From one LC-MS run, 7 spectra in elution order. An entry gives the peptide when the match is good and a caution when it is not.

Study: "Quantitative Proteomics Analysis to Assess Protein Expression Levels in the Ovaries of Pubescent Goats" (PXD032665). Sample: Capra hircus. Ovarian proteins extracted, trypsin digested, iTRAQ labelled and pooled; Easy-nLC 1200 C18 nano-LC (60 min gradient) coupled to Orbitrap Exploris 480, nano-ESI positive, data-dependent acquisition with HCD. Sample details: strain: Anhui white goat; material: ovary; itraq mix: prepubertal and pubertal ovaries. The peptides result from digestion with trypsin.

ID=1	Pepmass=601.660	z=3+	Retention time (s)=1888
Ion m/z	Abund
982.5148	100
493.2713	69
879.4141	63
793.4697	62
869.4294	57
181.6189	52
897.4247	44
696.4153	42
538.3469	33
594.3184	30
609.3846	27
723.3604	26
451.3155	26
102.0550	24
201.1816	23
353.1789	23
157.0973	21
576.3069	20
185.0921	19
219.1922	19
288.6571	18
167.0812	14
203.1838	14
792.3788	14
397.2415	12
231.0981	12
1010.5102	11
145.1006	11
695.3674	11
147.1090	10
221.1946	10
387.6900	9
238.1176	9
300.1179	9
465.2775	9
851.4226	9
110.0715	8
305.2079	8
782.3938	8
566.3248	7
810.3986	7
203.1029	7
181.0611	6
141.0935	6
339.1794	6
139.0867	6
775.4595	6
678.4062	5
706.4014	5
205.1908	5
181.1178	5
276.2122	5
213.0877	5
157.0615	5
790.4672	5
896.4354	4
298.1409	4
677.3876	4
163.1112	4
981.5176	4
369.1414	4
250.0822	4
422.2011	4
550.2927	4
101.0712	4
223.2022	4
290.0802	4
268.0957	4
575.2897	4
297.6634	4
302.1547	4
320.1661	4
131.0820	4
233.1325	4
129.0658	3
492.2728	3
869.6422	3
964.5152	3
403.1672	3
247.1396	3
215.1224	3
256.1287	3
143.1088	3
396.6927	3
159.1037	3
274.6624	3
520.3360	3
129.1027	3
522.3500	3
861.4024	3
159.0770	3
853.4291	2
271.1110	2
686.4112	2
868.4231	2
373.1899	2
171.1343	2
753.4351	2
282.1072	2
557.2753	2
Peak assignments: 982.5148 a6 | 493.2713 b1 | 879.4141 b5-H2O | 793.4697 y5 | 869.4294 a5 | 897.4247 b5 | 696.4153 y4 | 538.3469 y2 | 594.3184 b2 | 609.3846 y3 | 723.3604 b3 | 451.3155 y1 | 102.0550 Imm-E | 157.0973 int(PS-CO) | 576.3069 b2-H2O | 185.0921 int(PS) | 167.0812 int(PS-H2O) | 792.3788 b4-H2O | 397.2415 y5 2+ | 231.0981 int(TE) | 1010.5102 b6 | 695.3674 a3 | 238.1176 int(PSA-H2O) | 465.2775 a1 | 782.3938 a4 | 566.3248 a2 | 810.3986 b4 | 203.1029 int(TE-CO) | 775.4595 y5-H2O | 678.4062 y4-H2O | 213.0877 int(TE-H2O) | 131.0820 int(SA-CO) | 256.1287 int(PSA) | 520.3360 y2-H2O | 159.0770 int(SA)
Peptide: [iTRAQ8plex]-M[Carbamidomethyl]TESSLPSASK[iTRAQ8plex], 90%
Modified residues: an iTRAQ 8-plex tag on the N-terminus, carbamidomethylation on M1 and an iTRAQ 8-plex tag on K11; Formula: C62[13C]14H131N19[15N]2O26S; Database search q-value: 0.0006

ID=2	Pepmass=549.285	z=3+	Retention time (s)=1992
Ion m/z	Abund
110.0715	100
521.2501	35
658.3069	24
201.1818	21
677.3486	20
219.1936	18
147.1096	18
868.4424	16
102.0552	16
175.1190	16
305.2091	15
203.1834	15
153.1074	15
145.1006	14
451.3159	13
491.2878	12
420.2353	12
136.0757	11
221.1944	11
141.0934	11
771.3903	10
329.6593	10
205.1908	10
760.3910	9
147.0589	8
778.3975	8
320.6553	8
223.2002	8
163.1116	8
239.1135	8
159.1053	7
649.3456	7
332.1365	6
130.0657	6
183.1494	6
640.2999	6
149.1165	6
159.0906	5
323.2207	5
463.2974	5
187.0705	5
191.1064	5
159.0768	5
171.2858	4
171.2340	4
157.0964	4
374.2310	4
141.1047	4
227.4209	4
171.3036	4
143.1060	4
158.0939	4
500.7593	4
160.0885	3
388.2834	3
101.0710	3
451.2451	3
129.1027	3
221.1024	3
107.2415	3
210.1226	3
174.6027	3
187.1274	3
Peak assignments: 110.0715 Imm-H | 521.2501 y4 | 658.3069 y5 | 677.3486 b3 | 868.4424 y7 | 102.0552 Imm-E | 175.1190 y1 | 305.2091 cleaved tag | 491.2878 b1 | 771.3903 y6 | 329.6593 y5 2+ | 760.3910 b4-H2O | 778.3975 b4 | 320.6553 y5-H2O 2+ | 239.1135 int(HT) | 649.3456 b9 2+ | 332.1365 y2-NH3 | 640.2999 y5-H2O | 159.0906 Imm-W | 463.2974 a1 | 187.0705 int(GE) | 159.0768 int(GE-CO) | 158.0939 y1-NH3 | 221.1024 int(HT-H2O)
Peptide: [iTRAQ8plex]-WGETPLHTAC[Propionamide]R, 75%

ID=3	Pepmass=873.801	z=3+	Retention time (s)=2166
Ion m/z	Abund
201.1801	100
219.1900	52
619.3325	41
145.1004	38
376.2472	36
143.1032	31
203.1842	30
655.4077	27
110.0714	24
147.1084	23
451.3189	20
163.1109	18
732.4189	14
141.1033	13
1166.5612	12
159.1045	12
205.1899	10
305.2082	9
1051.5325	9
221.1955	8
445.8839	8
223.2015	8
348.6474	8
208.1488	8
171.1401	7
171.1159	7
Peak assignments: 619.3325 b3 | 376.2472 b1 | 655.4077 y3 | 110.0714 Imm-H | 451.3189 y1 | 732.4189 b4 | 1166.5612 b8 | 1051.5325 b7
Peptide: [iTRAQ8plex]-AQDLFGDDHNK[iTRAQ8plex]N[Deamidated]GFK[iTRAQ8plex], 80% / [iTRAQ8plex]-AQDLFGDDHN[Deamidated]K[iTRAQ8plex]NGFK[iTRAQ8plex], 5%

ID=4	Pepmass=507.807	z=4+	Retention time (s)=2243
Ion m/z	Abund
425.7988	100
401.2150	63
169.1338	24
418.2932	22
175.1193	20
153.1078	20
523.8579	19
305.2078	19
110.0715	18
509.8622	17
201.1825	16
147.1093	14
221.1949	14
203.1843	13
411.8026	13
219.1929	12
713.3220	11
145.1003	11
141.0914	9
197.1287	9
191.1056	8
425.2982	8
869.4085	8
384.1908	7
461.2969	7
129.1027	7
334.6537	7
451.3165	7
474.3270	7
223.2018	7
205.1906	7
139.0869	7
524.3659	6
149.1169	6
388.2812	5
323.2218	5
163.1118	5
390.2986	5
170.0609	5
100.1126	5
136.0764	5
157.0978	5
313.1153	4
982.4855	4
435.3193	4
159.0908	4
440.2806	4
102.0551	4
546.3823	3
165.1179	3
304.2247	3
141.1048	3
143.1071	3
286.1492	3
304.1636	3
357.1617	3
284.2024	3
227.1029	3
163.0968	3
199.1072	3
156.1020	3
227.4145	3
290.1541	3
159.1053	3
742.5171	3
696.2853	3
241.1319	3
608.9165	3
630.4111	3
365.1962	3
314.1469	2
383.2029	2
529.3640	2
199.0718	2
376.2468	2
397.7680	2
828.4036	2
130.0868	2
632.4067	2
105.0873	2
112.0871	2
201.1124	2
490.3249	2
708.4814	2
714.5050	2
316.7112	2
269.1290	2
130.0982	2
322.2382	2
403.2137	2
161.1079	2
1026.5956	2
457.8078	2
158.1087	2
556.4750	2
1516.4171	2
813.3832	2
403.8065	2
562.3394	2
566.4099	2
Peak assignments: 425.7988 b2 2+ | 401.2150 y3 | 418.2932 b1 | 175.1193 y1 | 523.8579 b4 2+ | 713.3220 y6 | 869.4085 y8 | 384.1908 y3-NH3 | 474.3270 b3 2+ | 390.2986 a1 | 313.1153 int(NT[Dehydrated]D) | 982.4855 y9 | 102.0551 Imm-E | 286.1492 y2-H2O | 304.1636 y2 | 357.1617 y6 2+ | 696.2853 y6-NH3 | 608.9165 b6 2+ | 383.2029 y3-H2O | 112.0871 Imm-R-NH3 | 201.1124 y3 2+
Peptide: [iTRAQ8plex]-LK[iTRAQ8plex]PVIGVNT[Dehydrated]DPER, 55% / [iTRAQ8plex]-LK[iTRAQ8plex]PVIGVNTD[Dehydrated]PER, 30%
Positional isomers that this scan does not fully resolve.

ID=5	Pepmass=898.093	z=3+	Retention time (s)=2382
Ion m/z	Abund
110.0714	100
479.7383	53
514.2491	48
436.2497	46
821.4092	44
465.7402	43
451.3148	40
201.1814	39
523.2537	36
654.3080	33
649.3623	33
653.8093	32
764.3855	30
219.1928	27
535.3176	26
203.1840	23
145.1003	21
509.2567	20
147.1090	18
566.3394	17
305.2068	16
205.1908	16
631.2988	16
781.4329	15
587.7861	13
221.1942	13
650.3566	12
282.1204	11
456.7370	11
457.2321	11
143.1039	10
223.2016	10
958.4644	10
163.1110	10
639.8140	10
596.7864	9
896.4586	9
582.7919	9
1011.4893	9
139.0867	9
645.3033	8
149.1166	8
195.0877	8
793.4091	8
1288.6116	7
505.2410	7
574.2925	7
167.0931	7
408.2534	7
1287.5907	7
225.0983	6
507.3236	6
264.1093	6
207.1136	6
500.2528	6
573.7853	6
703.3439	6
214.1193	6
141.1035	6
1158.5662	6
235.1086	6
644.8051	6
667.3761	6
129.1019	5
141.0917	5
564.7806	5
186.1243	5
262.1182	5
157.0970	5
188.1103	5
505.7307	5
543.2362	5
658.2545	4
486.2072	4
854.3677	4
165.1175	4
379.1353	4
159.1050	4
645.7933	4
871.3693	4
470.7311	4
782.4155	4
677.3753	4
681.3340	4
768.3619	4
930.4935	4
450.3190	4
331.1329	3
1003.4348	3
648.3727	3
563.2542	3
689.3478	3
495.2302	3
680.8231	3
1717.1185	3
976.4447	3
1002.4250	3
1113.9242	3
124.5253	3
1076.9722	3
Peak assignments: 110.0714 Imm-H | 479.7383 b6 2+ | 514.2491 b7-H2O 2+ | 436.2497 b1 | 821.4092 b5 | 451.3148 y1 | 523.2537 b7 2+ | 654.3080 b9 2+ isotope | 649.3623 b3 | 653.8093 b9 2+ | 764.3855 b4 | 535.3176 b2 | 566.3394 y2 | 781.4329 y4 | 587.7861 b8-H2O 2+ | 282.1204 int(GHS) | 958.4644 b6 | 596.7864 b8 2+ | 896.4586 y5 | 1011.4893 y6 | 645.3033 b9-NH3 2+ | 195.0877 int(GH) | 793.4091 a5 | 1288.6116 b9-H2O | 167.0931 int(GH-CO) | 408.2534 a1 | 1287.5907 y8 | 225.0983 int(HS) | 507.3236 a2 | 264.1093 int(GHS-H2O) | 207.1136 int(SF-CO) | 703.3439 b10 2+ | 214.1193 int(VN) | 1158.5662 y7 | 235.1086 int(SF) | 644.8051 b9-H2O 2+ | 186.1243 int(VN-CO) | 262.1182 int(FN) | 486.2072 int(HSFN) | 470.7311 b6-H2O 2+ | 677.3753 y3-NH3
Peptide: [iTRAQ8plex]-MVNN[Deamidated]GHSFNVEFDDSQDK[iTRAQ8plex], 95%
Modified residues: an iTRAQ 8-plex tag on the N-terminus, deamidation on N4 and an iTRAQ 8-plex tag on K18; Formula: C101[13C]14H174N30[15N]2O40S; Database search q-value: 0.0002

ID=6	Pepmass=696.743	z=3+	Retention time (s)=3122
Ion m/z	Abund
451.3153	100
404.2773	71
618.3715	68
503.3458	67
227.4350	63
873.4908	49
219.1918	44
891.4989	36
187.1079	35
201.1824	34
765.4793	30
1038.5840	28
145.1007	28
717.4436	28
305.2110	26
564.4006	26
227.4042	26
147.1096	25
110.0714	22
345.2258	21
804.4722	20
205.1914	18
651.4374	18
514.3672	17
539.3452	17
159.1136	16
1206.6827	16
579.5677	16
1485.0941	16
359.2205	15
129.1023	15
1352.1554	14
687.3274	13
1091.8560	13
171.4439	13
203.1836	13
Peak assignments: 451.3153 y1 | 404.2773 b1 | 618.3715 b3 | 503.3458 b2 | 873.4908 b6-H2O | 891.4989 b6 | 187.1079 int(VS) | 765.4793 y4 | 1038.5840 b7 | 717.4436 b4 | 305.2110 cleaved tag | 564.4006 y2 | 804.4722 b5 | 651.4374 y3 | 159.1136 int(VS-CO) | 1206.6827 b9-H2O
Peptide: [iTRAQ8plex]-VVN[Deamidated]VSSFVSVNSLK[iTRAQ8plex], 99%
Modified residues: an iTRAQ 8-plex tag on the N-terminus, deamidation on N3 and an iTRAQ 8-plex tag on K14; Formula: C80[13C]14H158N22[15N]2O28; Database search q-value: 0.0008

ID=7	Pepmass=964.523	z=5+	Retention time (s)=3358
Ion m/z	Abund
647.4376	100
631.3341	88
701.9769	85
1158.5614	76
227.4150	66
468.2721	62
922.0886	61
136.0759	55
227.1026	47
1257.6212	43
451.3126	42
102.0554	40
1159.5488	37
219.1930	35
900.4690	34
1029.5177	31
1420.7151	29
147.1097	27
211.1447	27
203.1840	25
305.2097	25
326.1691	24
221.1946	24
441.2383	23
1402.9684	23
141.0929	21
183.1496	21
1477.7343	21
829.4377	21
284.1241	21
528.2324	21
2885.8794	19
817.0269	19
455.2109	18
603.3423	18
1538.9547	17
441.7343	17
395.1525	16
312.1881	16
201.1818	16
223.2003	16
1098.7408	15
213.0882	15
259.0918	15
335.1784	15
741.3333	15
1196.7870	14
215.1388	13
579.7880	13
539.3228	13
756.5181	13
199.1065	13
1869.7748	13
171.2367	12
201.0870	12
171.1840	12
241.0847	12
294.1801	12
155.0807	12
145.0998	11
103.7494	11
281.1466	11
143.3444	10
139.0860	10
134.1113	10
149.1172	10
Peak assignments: 647.4376 y3 | 631.3341 b2 | 701.9769 y7 2+ | 1158.5614 b7 | 468.2721 b1 | 922.0886 y11 2+ | 136.0759 Imm-Y | 227.1026 int(PE) | 1257.6212 b8 | 451.3126 y1 | 102.0554 Imm-E | 900.4690 b5 | 1029.5177 b6 | 1420.7151 b9 | 211.1447 int(PL) | 305.2097 cleaved tag | 326.1691 int(PEV) | 1402.9684 y7 | 183.1496 int(PL-CO) | 1477.7343 b10 | 829.4377 b4 | 284.1241 int(GPE) | 528.2324 int(PTAEE) | 817.0269 y9 2+ | 455.2109 int(PEVE) | 603.3423 a2 | 312.1881 int(PLT) | 259.0918 int(EE) | 215.1388 int(TI) | 199.1065 int(PT) | 201.0870 int(AE) | 294.1801 int(PLT-H2O) | 155.0807 int(GP)
Peptide: [iTRAQ8plex]-YYPTAEEVYGPEVETIVQEEDTQPLTEPIIK[iTRAQ8plex]PVK[iTRAQ8plex] at M+1, 85%
Modified residues: an iTRAQ 8-plex tag on the N-terminus, an iTRAQ 8-plex tag on K31 and an iTRAQ 8-plex tag on K34; Formula: C199[13C]21H346N47[15N]3O69; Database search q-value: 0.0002